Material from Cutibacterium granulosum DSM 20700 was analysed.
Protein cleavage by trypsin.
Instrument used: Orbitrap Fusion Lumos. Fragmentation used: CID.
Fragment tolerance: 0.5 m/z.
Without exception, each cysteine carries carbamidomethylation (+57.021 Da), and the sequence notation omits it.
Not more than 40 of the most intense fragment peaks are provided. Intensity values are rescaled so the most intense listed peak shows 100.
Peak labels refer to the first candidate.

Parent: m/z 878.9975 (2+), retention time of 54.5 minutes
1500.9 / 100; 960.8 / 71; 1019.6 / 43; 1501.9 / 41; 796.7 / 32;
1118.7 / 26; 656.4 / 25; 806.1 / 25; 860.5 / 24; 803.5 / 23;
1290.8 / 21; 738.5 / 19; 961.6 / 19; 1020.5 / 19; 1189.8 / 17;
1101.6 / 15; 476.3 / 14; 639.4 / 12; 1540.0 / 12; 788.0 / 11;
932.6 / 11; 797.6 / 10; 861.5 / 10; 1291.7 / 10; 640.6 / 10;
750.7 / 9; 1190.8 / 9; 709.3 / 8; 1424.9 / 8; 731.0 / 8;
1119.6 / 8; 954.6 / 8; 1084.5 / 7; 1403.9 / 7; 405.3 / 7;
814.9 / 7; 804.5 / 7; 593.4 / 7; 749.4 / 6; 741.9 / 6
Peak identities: 1500.9 [y14], 1019.6 [y9], 1501.9 [y14 isotope], 1118.7 [y10], 656.4 [y6], 806.1 [b15 2+ or y15-H2O 2+], 803.5 [y7], 1290.8 [y12], 738.5 [b7], 1020.5 [y9 isotope], 1189.8 [y11], 1101.6 [b10 or y10-NH3], 639.4 [b6], 1540.0 [b14], 932.6 [y8], 1291.7 [y12 isotope], 1190.8 [y11 isotope], 1424.9 [b13], 1119.6 [y10 isotope], 954.6 [b9], 1403.9 [y13], 814.9 [y15 2+], 804.5 [y7 isotope], 741.9 [y14-H2O 2+]
Top candidate: KQPITAVSEFPLLDAK (confidence 99%)
Modifications: none; Calculated monoisotopic mass: 1755.9771 Da; Neutral mass: 1755.980 Da; Order taken from the database: P11-L13, A15-K16